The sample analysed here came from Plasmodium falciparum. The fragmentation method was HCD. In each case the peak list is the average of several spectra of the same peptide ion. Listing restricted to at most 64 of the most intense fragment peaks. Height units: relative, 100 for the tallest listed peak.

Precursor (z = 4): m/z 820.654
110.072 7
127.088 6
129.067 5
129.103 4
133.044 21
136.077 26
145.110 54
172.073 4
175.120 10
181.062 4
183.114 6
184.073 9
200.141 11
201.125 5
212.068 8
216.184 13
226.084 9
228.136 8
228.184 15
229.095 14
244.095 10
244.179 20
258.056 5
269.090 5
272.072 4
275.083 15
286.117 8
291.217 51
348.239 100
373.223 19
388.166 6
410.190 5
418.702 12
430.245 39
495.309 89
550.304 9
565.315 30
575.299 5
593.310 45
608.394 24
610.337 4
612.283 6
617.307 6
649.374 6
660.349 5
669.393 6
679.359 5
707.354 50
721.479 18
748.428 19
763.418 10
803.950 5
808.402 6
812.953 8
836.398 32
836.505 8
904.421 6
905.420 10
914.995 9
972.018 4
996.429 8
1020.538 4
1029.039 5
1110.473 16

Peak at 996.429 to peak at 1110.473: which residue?
Difference 114.044, in line with asparagine (N) (residue mass 114.043).

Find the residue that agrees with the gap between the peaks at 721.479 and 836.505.
A gap of 115.026 fits aspartate (D), residue mass 115.027.

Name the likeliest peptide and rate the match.
[+144.1021]-VEGYNEC[+57.0215]NINNGFEGTK[+144.1021]NDDLLFGK[+144.1021]
Chance of being right: 0.99
Not ruled out: nothing close

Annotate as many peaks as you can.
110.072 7 ?
127.088 6 ?
129.067 5 ?
129.103 4 ?
133.044 21 Imm-C(cam)
136.077 26 Imm-Y
145.110 54 whole tag
172.073 4 NG internal
175.120 10 ?
181.062 4 ?
183.114 6 ?
184.073 9 ?
200.141 11 NI-CO internal
201.125 5 ?
212.068 8 ?
216.184 13 a1
226.084 9 NE-H2O internal
228.136 8 NI internal
228.184 15 ?
229.095 14 NN internal
244.095 10 NE internal
244.179 20 b1
258.056 5 ?
269.090 5 ?
272.072 4 ?
275.083 15 C[+57.0215]N internal
286.117 8 NNG internal
291.217 51 y1
348.239 100 y2
373.223 19 b2
388.166 6 C[+57.0215]NI internal
410.190 5 ?
418.702 12 ?
430.245 39 b3
495.309 89 y3
550.304 9 ?
565.315 30 a4
575.299 5 b4-H2O
593.310 45 b4
608.394 24 y4
610.337 4 y14+++
612.283 6 ?
617.307 6 K[+144.1021]NDD internal
649.374 6 ?
660.349 5 ?
669.393 6 y9++
679.359 5 a5
707.354 50 b5
721.479 18 y5
748.428 19 y11++
763.418 10 ?
803.950 5 y12-H2O++
808.402 6 a6
812.953 8 y12++
836.398 32 b6
836.505 8 y6
904.421 6 ?
905.420 10 ?
914.995 9 y14++
972.018 4 y15++
996.429 8 b7
1020.538 4 ?
1029.039 5 y16++
1110.473 16 b8